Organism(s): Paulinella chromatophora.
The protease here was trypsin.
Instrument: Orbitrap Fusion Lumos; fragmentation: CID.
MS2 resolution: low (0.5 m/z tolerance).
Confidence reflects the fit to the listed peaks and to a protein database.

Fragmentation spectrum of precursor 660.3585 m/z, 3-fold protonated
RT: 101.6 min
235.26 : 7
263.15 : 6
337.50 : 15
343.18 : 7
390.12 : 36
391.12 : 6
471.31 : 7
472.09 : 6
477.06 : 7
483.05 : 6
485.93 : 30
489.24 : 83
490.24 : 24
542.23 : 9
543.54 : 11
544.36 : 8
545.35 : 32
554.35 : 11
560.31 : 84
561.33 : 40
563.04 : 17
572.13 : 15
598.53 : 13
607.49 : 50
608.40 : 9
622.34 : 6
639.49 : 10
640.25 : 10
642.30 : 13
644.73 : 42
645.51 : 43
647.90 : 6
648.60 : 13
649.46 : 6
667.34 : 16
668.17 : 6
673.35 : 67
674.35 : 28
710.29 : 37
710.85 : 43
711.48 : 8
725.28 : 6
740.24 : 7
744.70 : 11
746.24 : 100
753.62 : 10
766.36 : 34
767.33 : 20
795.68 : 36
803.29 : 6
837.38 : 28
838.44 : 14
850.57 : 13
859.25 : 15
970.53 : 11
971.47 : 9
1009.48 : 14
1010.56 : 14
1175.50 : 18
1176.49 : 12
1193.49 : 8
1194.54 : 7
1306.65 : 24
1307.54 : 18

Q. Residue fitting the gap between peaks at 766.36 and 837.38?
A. The step is 71.02; alanine (A) has residue mass 71.04 and matches it.

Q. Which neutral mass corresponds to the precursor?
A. Result 1978.054 Da; calc: (m/z − 1.00728) × 3.

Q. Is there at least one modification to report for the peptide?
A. Nope.

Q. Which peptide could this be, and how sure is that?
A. YVGYAIVAGDPSILAVNTR
How sure: confident, 99%

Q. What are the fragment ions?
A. y3+ (390.12) | y4+ (489.24) | y5+ (560.31) | y6+ (673.35) | y9+ (970.53) | y9++ (485.93) | y10++ (543.54) | y11++ (572.13) | y12++ (607.49) | y17++ (859.25) | b2+ (263.15) | b4+ (483.05) | b6+ (667.34) | b7+ (766.36) | b8+ (837.38) | b10+ (1009.48) | b12+ (1193.49) | b13+ (1306.65) | b14++ (710.85) | b15++ (746.24) | b16++ (795.68) | y4-H2O+ (471.31) | y5-H2O+ (542.23) | y12-H2O++ (598.53) | y13-H2O++ (647.90) | b12-H2O+ (1175.50) | b13-H2O++ (644.73) | y3+ iso1 (391.12) | y4+ iso1 (490.24) | y5+ iso1 (561.33) | b6+ iso1 (668.17) | y6+ iso1 (674.35) | b7+ iso1 (767.33) | b8+ iso1 (838.44) | b12-H2O+ iso1 (1176.49) | b13+ iso1 (1307.54)

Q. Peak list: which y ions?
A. y3, y4, y5, y6, y9, y10, y11, y12 and y17.

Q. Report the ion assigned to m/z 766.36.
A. mz=766.36; ion=b7+; description=the first 7 residues (YVGYAIV), charge 1+

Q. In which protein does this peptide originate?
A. Phycobiliprotein ApcE (apcE, B1X3X8), residues 175 to 193; it is shared, with other genes numbering 1.

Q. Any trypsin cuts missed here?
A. Count: 0.